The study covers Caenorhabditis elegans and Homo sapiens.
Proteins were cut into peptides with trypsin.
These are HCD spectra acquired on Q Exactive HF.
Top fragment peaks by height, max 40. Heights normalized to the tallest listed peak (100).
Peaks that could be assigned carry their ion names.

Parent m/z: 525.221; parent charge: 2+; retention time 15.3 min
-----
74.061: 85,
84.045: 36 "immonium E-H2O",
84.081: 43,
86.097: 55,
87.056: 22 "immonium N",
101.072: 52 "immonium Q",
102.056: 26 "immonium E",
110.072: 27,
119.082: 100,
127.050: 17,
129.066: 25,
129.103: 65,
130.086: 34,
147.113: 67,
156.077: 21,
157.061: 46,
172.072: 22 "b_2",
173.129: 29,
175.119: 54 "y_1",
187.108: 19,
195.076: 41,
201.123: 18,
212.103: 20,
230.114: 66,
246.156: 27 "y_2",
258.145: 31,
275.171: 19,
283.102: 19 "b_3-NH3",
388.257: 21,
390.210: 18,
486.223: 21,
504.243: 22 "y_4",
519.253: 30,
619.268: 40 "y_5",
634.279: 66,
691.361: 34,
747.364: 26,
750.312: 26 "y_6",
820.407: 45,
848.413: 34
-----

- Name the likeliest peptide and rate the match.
  GNQMDEEAR
Estimated confidence: confident, 99%

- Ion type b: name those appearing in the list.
  b2.

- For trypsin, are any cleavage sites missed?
  Zero missed sites.